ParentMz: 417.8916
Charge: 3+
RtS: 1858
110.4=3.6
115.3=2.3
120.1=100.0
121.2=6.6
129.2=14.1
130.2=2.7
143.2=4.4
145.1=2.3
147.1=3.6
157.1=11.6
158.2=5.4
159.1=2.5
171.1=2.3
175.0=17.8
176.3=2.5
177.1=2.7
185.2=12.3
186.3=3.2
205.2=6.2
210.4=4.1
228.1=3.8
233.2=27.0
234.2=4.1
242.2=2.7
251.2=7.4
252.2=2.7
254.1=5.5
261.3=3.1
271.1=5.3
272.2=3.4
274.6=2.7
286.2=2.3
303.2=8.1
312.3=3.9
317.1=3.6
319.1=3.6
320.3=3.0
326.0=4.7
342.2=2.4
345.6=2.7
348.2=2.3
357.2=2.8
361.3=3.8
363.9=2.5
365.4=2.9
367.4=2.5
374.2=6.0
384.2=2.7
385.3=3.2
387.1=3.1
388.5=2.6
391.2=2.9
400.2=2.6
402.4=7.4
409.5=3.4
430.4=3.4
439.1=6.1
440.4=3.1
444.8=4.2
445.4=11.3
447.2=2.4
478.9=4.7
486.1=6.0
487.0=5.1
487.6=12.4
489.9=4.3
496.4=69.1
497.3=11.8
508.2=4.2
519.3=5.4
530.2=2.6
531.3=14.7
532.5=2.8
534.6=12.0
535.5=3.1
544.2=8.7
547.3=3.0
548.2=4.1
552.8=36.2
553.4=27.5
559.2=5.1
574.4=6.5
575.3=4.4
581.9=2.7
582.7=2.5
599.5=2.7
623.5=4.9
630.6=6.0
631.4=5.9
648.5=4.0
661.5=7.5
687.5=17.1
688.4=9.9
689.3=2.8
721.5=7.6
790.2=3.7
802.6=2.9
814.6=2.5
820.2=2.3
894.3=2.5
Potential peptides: {"FLNRFEAAQR": "near certain"}
Formula: C56H86N18O15 | Calculated mass: 1250.6520 Da | Error: +0.8 ppm | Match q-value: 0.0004 | Residues whose order the peaks leave open: N3-R4
Annotated peaks:
- 175.0: y(1)
- 303.2: y(2)
- 445.4: y(4)
- 574.4: y(5)
- 496.4: y(8)^2+
- 552.8: y(9)^2+
- 261.3: b(2)
- 531.3: b(4)
- 157.1: y(1)-H2O
- 233.2: a(2)
- 487.6: y(8)-H2O^2+ or y(8)-NH3^2+
- 544.2: y(9)-H2O^2+ or y(9)-NH3^2+
- 120.1: immonium F

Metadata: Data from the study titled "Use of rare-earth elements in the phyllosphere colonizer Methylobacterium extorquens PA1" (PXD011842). Species of origin: Methylorubrum extorquens PA1. Sample conditions: strain: PA1; material: bacterial cells. Enzymatic digestion was performed using trypsin. The instrument was Orbitrap Fusion, and the fragmentation method was HCD. Expect fragment mass errors of up to 0.5 m/z.